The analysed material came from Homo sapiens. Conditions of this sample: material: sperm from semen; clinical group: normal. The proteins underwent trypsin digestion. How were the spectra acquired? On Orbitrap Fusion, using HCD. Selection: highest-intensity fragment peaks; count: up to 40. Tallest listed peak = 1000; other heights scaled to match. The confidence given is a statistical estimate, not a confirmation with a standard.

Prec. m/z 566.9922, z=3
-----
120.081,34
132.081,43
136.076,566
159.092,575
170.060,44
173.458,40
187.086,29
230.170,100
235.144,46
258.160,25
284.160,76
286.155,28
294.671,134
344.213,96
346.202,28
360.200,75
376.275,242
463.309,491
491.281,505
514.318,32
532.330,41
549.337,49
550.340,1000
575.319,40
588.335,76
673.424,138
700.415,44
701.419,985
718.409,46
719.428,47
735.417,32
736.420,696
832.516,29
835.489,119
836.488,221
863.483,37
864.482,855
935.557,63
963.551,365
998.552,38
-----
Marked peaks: y1 +K[TMT6plex] 376.275, y2 +S 463.309, y3 +S 550.340, y4 +W 736.420, y5 +V 835.489, y6 +Y 998.552, b1 +[TMT6plex]-N 344.213, b2 +F 491.281, b3 +P 588.335, b4 +I 701.419, b5 +Y 864.482, b6 +V 963.551, y3-H2O 532.330, y4-H2O 718.409, y4-NH3(2+) 360.200, a4 673.424, a5 836.488, a6 935.557, int(VW-CO) 258.160, int(VW) 286.155, Imm-F 120.081, Imm-Y 136.076, Imm-W 159.092, intact tag 230.170
Proposed peptides:
1. [TMT6plex]-NFPIYVWSSK[TMT6plex] (0.99)
Formula: C77[13C]8H125N15[15N]2O19; Calculated monoisotopic mass: 1697.9547 Da; Intensity explained: 91%; Bonds covered: 9 of 9; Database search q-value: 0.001; Protein's organism: Homo sapiens; Cleavage: one end was not made by the enzyme; Order taken from the database: none